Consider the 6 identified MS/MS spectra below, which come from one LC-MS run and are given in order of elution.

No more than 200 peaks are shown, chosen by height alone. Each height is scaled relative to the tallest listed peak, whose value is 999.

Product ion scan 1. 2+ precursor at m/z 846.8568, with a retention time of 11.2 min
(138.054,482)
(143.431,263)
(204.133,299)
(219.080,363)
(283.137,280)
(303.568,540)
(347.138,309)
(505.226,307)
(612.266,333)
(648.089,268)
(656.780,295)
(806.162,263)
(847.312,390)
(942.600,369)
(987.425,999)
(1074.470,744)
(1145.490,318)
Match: AM[+15.9949]QNSASPEQQEGDGK (strong, 90%)
Modified residues: oxidation on M2
Taxon: Bos taurus
What each peak is:
204.133  y2
505.226  y5
987.425  y9
1074.470  y10
1145.490  y11
219.080  b2
347.138  b3
612.266  PEQQE internal

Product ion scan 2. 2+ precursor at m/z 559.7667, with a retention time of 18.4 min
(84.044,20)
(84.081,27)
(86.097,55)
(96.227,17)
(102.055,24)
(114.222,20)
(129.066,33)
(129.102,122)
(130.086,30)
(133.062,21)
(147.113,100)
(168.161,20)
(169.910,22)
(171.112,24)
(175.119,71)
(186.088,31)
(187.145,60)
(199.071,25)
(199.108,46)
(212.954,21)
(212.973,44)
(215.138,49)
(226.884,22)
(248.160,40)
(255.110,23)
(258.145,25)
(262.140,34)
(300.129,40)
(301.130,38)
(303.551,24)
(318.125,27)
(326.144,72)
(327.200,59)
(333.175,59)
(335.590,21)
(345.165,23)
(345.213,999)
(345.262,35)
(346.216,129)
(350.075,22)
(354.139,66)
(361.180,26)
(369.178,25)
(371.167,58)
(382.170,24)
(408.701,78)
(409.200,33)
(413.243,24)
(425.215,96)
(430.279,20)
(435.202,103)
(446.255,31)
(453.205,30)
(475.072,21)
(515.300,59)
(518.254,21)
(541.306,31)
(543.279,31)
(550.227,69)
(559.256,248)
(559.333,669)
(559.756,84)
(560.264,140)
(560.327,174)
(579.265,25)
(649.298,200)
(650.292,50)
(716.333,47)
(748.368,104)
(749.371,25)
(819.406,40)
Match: AGGNAVVDGC[+71.0371]GK (very strong, 99%)
Modified residues: propionamide on C10
Taxon: Bos taurus
What each peak is:
147.113  y1
435.202  y4
550.227  y5
649.298  y6
748.368  y7
819.406  y8
129.066  b2
186.088  b3
300.129  b4
371.167  b5
129.102  y1-H2O
130.086  y1-NH3
354.139  b5-NH3
453.205  b6-NH3
84.081  immonium K-NH3
749.371  y7 M+1

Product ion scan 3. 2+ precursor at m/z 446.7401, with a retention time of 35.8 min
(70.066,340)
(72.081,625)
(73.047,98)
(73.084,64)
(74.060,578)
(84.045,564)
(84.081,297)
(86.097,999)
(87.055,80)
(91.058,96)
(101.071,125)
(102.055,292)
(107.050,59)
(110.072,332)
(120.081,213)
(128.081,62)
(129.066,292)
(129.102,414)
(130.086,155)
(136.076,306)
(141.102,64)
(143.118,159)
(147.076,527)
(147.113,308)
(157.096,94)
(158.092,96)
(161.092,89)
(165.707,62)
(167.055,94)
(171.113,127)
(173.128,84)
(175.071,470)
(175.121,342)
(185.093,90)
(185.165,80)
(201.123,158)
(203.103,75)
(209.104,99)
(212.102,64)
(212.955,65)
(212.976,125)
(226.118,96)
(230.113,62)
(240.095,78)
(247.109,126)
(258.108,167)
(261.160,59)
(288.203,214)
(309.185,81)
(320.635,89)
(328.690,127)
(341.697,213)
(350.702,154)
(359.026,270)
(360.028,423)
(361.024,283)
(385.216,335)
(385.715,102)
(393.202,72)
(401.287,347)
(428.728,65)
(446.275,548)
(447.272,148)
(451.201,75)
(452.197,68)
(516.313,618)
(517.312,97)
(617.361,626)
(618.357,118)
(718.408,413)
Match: SSTTDILR (very strong, 99%)
Modified residues: none
Taxon: Bos taurus
What each peak is:
175.121  y1
288.203  y2
401.287  y3
516.313  y4
617.361  y5
309.185  y5(2+)
718.408  y6
175.071  b2
158.092  y1-NH3
350.702  y6-H2O(2+)
258.108  b3-H2O
147.076  a2
74.060  immonium T
86.097  immonium L/I
517.312  y4 M+1

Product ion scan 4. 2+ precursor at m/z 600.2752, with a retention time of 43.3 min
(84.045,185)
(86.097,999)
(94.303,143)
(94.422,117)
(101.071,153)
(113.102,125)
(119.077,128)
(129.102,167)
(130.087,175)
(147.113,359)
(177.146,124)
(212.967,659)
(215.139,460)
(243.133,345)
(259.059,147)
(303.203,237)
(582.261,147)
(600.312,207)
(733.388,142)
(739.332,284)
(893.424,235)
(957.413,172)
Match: LEAM[+15.9949]C[+71.0371]FDGVK (strong, 90%)
Modified residues: oxidation on M4 and propionamide on C5
What each peak is:
147.113  y1
303.203  y3
957.413  y8
243.133  b2
129.102  y1-H2O
130.087  y1-NH3
215.139  a2
84.045  immonium E-H2O
86.097  immonium L/I

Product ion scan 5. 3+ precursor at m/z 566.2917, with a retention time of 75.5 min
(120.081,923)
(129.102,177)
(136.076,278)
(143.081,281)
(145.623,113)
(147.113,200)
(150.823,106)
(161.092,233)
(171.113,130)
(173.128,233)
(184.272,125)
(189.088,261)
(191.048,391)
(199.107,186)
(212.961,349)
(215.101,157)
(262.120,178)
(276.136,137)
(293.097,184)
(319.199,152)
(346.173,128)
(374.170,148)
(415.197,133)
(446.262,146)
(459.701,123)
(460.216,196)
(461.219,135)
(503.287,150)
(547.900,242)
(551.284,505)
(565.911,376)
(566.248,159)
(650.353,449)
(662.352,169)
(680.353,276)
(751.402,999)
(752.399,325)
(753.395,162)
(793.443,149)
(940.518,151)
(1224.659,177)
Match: STGGAPTFNITVTMTAK (strong, 90%)
Modified residues: none
What each peak is:
147.113  y1
319.199  y3
551.284  y5
650.353  y6
751.402  y7
662.352  y12(2+)
189.088  b2
374.170  b5
129.102  y1-H2O
161.092  a2
346.173  a5
171.113  PT-CO internal
199.107  PT internal
262.120  FN internal
460.216  PTFN internal
120.081  immonium F
752.399  y7 M+1
753.395  y7 M+2

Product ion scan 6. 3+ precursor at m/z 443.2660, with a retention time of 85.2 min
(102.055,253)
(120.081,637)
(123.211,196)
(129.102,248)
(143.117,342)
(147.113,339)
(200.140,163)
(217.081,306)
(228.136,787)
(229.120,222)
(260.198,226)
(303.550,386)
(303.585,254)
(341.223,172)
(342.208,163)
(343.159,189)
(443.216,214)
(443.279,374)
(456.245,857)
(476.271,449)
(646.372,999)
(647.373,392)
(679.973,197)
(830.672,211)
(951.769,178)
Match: INIDILGISELK (very strong, 99%)
Modified residues: none
What each peak is:
147.113  y1
260.198  y2
476.271  y4
646.372  y6
228.136  b2
341.223  b3
456.245  b4
129.102  y1-H2O
200.140  a2
217.081  SE internal
229.120  ID internal
343.159  NID internal
102.055  immonium E
647.373  y6 M+1

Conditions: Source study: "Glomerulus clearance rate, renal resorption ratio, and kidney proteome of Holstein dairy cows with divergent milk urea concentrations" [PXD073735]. Biological source: Bos taurus. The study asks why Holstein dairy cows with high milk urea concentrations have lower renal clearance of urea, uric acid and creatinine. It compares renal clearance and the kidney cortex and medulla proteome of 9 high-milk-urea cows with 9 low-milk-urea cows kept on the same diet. Sample details: strain: German Holstein; material: kidney cortex and medulla; medium: total mixed ration, 15% crude protein. Proteins were proteolysed with trypsin. The instrument used was Q Exactive HF.